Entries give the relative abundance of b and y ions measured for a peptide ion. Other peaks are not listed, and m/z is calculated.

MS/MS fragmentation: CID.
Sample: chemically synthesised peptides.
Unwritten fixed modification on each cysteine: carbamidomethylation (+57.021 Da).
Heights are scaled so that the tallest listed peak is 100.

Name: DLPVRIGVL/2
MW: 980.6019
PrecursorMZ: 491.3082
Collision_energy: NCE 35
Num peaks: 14
229.118 4 b2
231.170 1 y2
376.227 1 b7++
377.253 100 y7++
401.276 3 y4
425.239 10 b4
433.795 2 y8++
557.377 2 y5
581.341 2 b5
656.445 1 y6
694.425 1 b6
751.446 2 b7
753.498 17 y7
850.515 5 b8

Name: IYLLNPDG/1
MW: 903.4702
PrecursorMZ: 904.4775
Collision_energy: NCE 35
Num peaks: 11
277.155 8 b2
288.119 10 y3
390.239 17 b3
402.162 20 y4
503.323 9 b4
515.246 9 y5
617.366 100 b5
628.330 12 y6
714.419 3 b6
791.393 1 y7
829.445 8 b7

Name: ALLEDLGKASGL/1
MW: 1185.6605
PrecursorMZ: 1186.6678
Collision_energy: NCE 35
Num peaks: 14
427.255 2 b4
475.287 10 y5
532.309 23 y6
542.282 12 b5
645.393 27 y7
655.366 20 b6
712.388 19 b7
760.420 15 y8
840.483 20 b8
889.463 7 y9
911.520 100 b9
998.552 53 b10
1002.547 11 y10
1055.573 24 b11

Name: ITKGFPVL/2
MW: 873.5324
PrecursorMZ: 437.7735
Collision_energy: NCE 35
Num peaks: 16
132.102 19 y1
215.139 11 b2
231.170 4 y2
322.692 32 b6++
328.223 37 y3
343.234 2 b3
372.226 75 b7++
381.231 1 y7++
400.255 2 b4
475.292 1 y4
532.313 3 y5
547.324 36 b5
644.377 10 b6
660.408 29 y6
743.445 100 b7
761.456 14 y7

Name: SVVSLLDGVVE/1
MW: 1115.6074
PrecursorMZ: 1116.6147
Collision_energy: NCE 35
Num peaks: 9
486.292 3 b5
599.376 6 b6
631.330 4 y6
714.403 8 b7
771.425 20 b8
831.446 3 y8
870.493 100 b9
930.514 3 y9
969.562 47 b10

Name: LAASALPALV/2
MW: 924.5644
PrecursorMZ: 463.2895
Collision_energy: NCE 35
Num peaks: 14
185.128 4 b2
231.170 9 y2
256.166 1 b3
343.198 3 b4
399.260 100 y4
414.235 20 b5
512.344 19 y5
527.319 99 b6
583.381 3 y6
670.413 4 y7
695.409 22 b8
741.451 3 y8
808.493 58 b9
812.488 1 y9

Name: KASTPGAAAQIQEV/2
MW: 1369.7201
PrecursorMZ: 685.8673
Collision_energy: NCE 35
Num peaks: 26
200.139 2 b2
247.129 8 y2
287.171 5 b3
307.169 1 b7++
342.687 1 b8++
375.187 24 y3
388.219 48 b4
442.235 3 b10++
485.272 5 b5
488.271 19 y4
498.777 9 b11++
542.293 5 b6
562.807 24 b12++
613.330 57 b7
616.330 26 y5
627.328 100 b13++
755.405 40 b9
758.404 30 y7
829.441 4 y8
883.463 54 b10
886.463 4 y9
983.516 94 y10
996.547 89 b11
1084.563 11 y11
1124.606 71 b12
1171.595 3 y12

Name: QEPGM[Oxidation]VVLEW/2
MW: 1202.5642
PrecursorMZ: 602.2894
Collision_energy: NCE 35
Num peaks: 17
205.097 46 y1
258.108 19 b2
334.140 17 y2
355.161 16 b3
412.183 2 b4
447.224 3 y3
546.292 4 y4
559.218 12 b5
645.361 6 y5
658.286 4 b6
757.355 9 b7
792.396 1 y6
849.417 13 y7
870.439 84 b8
946.470 18 y8
999.482 100 b9
1075.513 19 y9

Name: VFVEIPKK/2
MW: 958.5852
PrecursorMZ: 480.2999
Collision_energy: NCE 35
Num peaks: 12
147.113 1 y1
247.144 38 b2
346.213 7 b3
357.231 8 y6++
372.261 13 y3
430.766 19 y7++
485.345 8 y4
588.339 6 b5
614.387 29 y5
713.456 100 y6
813.487 1 b7
860.524 7 y7

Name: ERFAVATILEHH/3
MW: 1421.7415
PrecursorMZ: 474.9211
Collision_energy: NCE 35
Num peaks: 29
156.077 11 y1
268.135 12 y4++
286.151 2 b2
293.136 7 y2
302.166 1 b5++
324.677 17 y5++
337.685 7 b6++
375.201 23 y6++
388.208 11 b7++
410.719 16 y7++
422.178 64 y3
433.219 2 b3
444.751 4 b8++
460.253 15 y8++
501.293 4 b9++
504.257 8 b4
535.262 100 y4
565.814 1 b10++
569.306 2 y10++
603.325 22 b5
634.343 17 b11++
647.357 2 y11++
648.346 27 y5
674.362 25 b6
749.394 14 y6
775.410 33 b7
820.431 4 y7
888.494 15 b8
1130.620 2 b10

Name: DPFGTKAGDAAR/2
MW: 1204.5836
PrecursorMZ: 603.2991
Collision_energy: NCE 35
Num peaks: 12
317.193 6 y3
423.725 2 y9++
489.242 2 y5
497.259 8 y10++
518.225 1 b5
545.786 100 y11++
560.279 4 y6
688.374 2 y7
774.378 2 b8
789.421 1 y8
846.443 5 y9
889.405 4 b9

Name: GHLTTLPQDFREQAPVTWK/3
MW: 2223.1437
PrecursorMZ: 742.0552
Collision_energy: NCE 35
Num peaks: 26
217.624 3 y3++
308.172 9 b3
333.192 1 y2
409.219 4 b4
434.240 3 y3
510.267 3 b5
623.351 16 b6
630.361 4 y5
631.338 51 y10++
633.833 3 b11++
688.852 6 y11++
698.354 4 b12++
701.398 3 y6
720.404 9 b7
762.384 44 b13++
797.902 8 b14++
801.407 51 y13++
857.949 22 y14++
895.963 3 b16++
908.473 32 y15++
946.487 9 b17++
958.997 100 y16++
963.489 10 b9
1015.539 99 y17++
1039.526 5 b18++
1261.669 3 y10